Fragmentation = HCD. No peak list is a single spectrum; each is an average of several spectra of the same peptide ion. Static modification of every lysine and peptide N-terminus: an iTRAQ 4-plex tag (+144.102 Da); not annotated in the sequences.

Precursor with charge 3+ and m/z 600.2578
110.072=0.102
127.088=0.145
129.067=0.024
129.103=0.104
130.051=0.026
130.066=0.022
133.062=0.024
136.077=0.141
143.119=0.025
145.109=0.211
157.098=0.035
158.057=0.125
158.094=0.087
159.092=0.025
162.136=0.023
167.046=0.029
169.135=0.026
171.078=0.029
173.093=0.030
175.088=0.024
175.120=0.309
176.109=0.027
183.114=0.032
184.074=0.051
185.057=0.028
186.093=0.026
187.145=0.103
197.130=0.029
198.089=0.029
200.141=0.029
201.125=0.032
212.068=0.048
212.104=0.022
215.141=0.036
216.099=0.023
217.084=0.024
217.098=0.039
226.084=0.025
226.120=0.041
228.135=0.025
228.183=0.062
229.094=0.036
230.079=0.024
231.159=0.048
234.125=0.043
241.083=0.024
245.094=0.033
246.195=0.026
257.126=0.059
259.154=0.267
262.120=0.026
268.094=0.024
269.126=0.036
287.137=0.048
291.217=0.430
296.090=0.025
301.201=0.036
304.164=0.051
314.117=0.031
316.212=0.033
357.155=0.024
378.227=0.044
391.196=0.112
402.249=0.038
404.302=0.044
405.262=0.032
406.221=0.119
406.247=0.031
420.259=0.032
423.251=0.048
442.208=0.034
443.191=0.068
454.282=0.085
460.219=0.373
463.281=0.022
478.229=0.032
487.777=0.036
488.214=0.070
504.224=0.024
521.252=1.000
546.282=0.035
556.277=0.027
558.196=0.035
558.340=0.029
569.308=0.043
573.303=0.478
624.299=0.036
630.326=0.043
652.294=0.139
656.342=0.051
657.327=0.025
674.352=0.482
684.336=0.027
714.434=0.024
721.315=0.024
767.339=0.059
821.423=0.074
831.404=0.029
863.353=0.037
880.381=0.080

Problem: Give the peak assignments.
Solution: y1 at 175.120; y2 at 304.164; y3 at 391.196; y4 at 558.196; b1 at 259.154; b2 at 406.221; b3 at 521.252; b4 at 652.294; b6 at 880.381; y1-NH3 at 158.094; y2-NH3 at 287.137; y4-H3PO4 at 460.219; y5-H3PO4 at 573.303; y6-H3PO4 at 674.352; y7-H3PO4 at 821.423; b3-NH3 at 504.224; b6-NH3 at 863.353; a1 at 231.159; a2 at 378.227; a4 at 624.299; int. TI-CO at 187.145; int. TI-H2O at 197.130; int. TI at 215.141; int. SE at 217.084; int. NN at 229.094; int. NF-CO at 234.125; int. NF at 262.120; cleaved tag at 145.109

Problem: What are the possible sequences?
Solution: NFDMNNFTIS[Phospho]SER [probable]

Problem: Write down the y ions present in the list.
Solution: y1, y2, y3 and y4.

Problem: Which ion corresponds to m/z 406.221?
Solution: m/z 406.221 is labelled b2, which refers to the first 2 residues (NF), charge 1+.

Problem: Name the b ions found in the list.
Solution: b1, b2, b3, b4 and b6.